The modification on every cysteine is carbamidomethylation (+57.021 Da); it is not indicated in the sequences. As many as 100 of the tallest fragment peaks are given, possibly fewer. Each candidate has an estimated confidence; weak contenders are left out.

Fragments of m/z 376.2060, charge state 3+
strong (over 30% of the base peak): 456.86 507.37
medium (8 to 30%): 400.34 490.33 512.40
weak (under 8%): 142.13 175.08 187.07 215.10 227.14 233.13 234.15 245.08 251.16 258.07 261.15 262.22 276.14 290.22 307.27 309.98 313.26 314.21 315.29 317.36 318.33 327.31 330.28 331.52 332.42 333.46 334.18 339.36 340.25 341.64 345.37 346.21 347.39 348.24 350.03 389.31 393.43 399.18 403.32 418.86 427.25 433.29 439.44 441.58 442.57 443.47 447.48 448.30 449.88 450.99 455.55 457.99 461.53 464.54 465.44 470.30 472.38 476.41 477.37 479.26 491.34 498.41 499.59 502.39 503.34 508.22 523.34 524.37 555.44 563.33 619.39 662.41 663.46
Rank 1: ITLHVDCLR
Confidence: secure
Mods: only the fixed ones
Share of listed intensity explained: 52%
Backbone bonds with an ion: 7 of 8
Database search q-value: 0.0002
Protein match: Imidazoleglycerol-phosphate dehydratase (HIS3, P06633)
Measured neutral mass: 1125.596 Da
Order taken from the database: C7-L8
Identified fragments: 175.08 y1 +R, 448.30 y3 +CL, 563.33 y4 +D, 662.41 y5 +V, 400.34 y6++ +H, 456.86 y7++ +L, 507.37 y8++ +T, 215.10 b2 +IT, 465.44 b4 +LH, 340.25 b6++ +VD, 663.46 y5 13C

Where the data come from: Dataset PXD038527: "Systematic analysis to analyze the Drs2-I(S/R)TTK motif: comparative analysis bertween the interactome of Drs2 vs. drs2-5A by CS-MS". The origin of the sample is Saccharomyces cerevisiae. Sample details: material: cells; treatment: DSSO crosslinking 2.5 mM; extract: GFP-Trap pull-down. Proteins were subjected to digestion with trypsin. Mass spectrometer LTQ Orbitrap Velos, fragmentation CID. The fragment scans are low resolution (about ±0.5 m/z).